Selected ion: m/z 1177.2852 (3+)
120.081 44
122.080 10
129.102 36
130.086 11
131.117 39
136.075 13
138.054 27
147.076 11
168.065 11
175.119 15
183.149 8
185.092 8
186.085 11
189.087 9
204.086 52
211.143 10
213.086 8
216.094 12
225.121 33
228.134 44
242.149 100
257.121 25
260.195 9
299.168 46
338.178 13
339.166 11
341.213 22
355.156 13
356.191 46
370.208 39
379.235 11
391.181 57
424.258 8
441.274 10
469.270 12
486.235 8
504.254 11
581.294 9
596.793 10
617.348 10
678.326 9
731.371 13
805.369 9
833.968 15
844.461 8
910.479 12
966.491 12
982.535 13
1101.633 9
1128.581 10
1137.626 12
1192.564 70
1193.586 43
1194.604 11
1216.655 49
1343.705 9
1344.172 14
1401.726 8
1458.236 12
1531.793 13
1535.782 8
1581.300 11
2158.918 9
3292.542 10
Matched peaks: 966.491 [y9]; 1192.564 [y11]; 596.793 [y11²⁺]; 1343.705 [y24²⁺]; 242.149 [b2]; 299.168 [b3]; 370.208 [b4]; 469.270 [b5]; 731.371 [b7]; 844.461 [b8]; 129.102 [y1-H2O]; 130.086 [y1-NH3]; 1128.581 [y11-CH4SO]; 225.121 [b2-NH3]; 228.134 [internal GAV]; 257.121 [internal QGA]; 356.191 [internal QGAV]; 120.081 [immonium F]
Interpretation: IQGAVFDLPEEIAKELLEKDVPEGNSLSM(ox)ITK 0.90
Modified residues: oxidation on M29
Molecular formula: C156H257N37O53S
Theoretical neutral mass: 3528.8273 Da
Precursor mass error: +1.8 ppm
Explained intensity: 45%
Backbone bonds with an ion: 8 of 31
Observed mass: 3528.834 Da
Residues the ladder does not order: I1-Q2, F6-D7, P9-V21, P22-E23, G24-K32

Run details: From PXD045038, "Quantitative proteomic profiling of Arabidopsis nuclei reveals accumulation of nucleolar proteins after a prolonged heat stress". The biological source of the sample is Arabidopsis thaliana. Sample conditions: strain: Col-0; material: seedling nuclei; time: 15-day-old seedlings; medium: MS medium with 1% sucrose; extract: nuclear protein extract. Proteins were digested with trypsin. The mass spectrometer used for acquisition was Q Exactive Plus.